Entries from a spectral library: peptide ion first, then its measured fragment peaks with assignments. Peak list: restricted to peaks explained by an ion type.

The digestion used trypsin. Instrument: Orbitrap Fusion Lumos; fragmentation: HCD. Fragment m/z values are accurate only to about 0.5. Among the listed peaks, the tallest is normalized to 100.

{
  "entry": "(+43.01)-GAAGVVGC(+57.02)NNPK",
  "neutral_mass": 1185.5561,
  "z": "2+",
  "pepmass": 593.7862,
  "mass_to_charge": [172.04, 243.13, 244.15, 300.20, 358.24, 371.32, 399.19, 400.31, 472.35, 632.35, 672.31, 687.34, 689.35, 690.31, 771.34, 788.43, 789.41, 887.48, 944.55, 945.55],
  "rel_int": [32, 42, 22, 95, 14, 12, 46, 10, 8, 15, 7, 8, 87, 33, 10, 100, 38, 15, 38, 23],
  "label": ["b2", "b3", "y2", "b4", "y3", "a5", "b5", "b5 isotope", "y4", "y5", "y6-NH3", "a8", "y6", "y6 isotope", "y7-NH3", "y7", "y7 isotope", "y8", "y9", "y9 isotope"]
}
Confidence: fairly high, 90%